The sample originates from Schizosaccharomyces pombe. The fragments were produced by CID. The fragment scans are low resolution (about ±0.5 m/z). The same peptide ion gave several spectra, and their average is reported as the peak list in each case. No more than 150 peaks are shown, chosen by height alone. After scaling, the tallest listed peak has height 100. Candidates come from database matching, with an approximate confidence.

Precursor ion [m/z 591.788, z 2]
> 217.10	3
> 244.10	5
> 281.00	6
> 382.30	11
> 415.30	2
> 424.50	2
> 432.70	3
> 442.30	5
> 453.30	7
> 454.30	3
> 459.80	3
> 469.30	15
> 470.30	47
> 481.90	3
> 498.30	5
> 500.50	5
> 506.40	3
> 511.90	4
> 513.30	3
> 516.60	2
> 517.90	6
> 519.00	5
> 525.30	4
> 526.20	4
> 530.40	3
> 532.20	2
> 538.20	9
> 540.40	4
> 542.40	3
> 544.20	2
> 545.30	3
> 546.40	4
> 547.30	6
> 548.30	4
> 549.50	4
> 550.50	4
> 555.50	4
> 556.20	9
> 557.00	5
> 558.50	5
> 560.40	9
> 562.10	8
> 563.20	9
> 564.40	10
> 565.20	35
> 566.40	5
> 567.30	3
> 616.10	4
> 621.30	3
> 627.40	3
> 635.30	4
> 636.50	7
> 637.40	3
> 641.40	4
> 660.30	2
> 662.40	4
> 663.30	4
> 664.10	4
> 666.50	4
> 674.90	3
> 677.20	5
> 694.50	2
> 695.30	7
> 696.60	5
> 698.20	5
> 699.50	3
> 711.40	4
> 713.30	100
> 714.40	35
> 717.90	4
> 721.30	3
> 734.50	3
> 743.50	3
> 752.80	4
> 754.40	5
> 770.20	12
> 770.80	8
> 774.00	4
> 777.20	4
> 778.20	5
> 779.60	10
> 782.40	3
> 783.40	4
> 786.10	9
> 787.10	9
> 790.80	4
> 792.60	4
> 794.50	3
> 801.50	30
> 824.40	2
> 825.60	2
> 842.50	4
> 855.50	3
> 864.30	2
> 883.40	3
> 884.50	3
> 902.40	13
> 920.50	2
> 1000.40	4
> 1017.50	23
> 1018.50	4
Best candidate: LINEPFSTDF
Confidence in the match: 99%
Close rivals: none
Molecular formula: C55H79N11O18; Calculated monoisotopic mass: 1181.5605 Da; Matched intensity: 39%; From protein: Vacuolar membrane protein pep3 (pep3, O74925); Location: 891-900; Protein's organism: Schizosaccharomyces pombe
Peak identities:
ion	m/z
y2+	281.00
y3+	382.30
a4+	442.30
b4-NH3+	453.30
b4-NH3+ iso1	454.30
y4+	469.30
b4+	470.30
y6-H2O+	695.30
y6+	713.30
b7-H2O+	783.40
b7+	801.50
y7-H2O+	824.40
b8+	902.40
b9+	1017.50
b9+ iso1	1018.50